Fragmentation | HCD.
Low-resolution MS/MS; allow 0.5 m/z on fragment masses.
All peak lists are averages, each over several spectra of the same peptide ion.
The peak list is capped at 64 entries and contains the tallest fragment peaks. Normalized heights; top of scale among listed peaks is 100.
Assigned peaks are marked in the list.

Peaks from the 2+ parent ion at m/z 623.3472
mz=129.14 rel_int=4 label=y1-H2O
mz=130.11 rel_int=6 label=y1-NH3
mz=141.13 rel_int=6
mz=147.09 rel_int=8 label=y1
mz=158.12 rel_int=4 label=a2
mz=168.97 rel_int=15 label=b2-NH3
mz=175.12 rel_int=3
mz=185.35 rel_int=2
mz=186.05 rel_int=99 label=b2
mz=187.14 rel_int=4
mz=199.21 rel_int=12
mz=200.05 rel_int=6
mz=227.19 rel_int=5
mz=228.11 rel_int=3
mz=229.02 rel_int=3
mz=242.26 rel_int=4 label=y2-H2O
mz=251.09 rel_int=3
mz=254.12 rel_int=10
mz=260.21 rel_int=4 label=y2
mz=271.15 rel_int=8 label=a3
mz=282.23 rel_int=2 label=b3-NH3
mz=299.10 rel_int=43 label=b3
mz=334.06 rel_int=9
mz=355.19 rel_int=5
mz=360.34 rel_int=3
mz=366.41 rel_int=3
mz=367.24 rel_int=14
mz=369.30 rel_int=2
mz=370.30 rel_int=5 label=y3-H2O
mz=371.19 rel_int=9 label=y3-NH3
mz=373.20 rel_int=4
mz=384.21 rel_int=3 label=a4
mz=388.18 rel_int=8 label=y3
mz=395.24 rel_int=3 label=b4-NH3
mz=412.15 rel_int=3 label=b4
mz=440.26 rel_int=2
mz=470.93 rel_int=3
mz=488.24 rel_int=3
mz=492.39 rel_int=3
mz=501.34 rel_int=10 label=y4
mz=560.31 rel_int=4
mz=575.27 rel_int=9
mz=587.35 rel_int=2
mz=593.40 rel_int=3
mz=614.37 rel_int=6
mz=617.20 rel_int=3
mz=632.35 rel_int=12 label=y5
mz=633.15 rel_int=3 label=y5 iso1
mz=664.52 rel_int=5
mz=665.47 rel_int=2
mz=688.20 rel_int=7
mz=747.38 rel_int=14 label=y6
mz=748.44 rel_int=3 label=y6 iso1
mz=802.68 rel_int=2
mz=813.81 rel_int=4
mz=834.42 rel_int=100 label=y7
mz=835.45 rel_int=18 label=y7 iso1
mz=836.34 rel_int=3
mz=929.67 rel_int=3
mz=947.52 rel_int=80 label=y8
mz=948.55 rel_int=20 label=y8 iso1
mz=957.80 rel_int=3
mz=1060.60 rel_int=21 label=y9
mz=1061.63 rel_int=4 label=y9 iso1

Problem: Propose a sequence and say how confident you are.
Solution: ANIISDMLQIK, firm

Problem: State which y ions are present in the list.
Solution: y1, y2, y3, y4, y5, y6, y7, y8 and y9.

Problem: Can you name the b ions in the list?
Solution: b2, b3 and b4.

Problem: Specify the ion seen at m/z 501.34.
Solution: m/z 501.34 is y4: the last 4 residues (LQIK), charge 1+.